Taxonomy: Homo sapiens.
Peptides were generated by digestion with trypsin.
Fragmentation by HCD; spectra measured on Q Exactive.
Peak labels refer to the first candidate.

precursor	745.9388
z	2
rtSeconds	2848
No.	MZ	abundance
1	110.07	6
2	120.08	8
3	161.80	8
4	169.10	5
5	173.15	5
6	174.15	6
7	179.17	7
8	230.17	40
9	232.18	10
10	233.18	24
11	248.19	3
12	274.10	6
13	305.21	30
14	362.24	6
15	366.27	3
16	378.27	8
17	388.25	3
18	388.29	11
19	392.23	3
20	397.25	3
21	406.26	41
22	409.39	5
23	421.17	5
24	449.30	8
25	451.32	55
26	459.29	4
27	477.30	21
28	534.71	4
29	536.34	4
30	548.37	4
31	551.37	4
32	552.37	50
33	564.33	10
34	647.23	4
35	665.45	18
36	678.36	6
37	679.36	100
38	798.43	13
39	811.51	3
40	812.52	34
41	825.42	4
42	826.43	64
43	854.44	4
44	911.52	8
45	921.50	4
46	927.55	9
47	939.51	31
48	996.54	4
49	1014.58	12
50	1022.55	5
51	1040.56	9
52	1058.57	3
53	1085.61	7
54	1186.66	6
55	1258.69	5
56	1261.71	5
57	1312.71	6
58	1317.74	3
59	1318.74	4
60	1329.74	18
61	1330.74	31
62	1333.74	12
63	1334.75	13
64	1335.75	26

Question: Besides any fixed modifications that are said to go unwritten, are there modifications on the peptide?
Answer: Yes. What should be reported: a TMTpro tag on the N-terminus and a TMTpro tag on K8.

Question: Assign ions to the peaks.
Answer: 120.08: imm F, 274.10: ASD internal, 305.21: intact tag, 378.27: a1+, 406.26: b1+, 421.17: ASDF internal, 449.30: a2+, 451.32: y1+, 459.29: b2-H2O+, 477.30: b2+, 536.34: a3+, 552.37: y2+, 564.33: b3+, 665.45: y3+, 679.36: b4+, 798.43: a5+, 812.52: y4+, 826.43: b5+, 911.52: a6+, 921.50: b6-H2O+, 927.55: y5+, 939.51: b6+, 1014.58: y6+, 1022.55: b7-H2O+, 1040.56: b7+, 1085.61: y7+

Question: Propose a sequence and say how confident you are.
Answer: (+304.21)-TASDFITK(+304.21) [very high]

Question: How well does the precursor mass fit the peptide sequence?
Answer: Calc. m/z 745.9391, error -0.5 ppm.

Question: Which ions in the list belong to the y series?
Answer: y1, y2, y3, y4, y5, y6 and y7.

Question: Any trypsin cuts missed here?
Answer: None.

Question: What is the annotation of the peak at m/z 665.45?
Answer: The peak at m/z 665.45 belongs to y3+, i.e. the last 3 residues (ITK), charge 1+.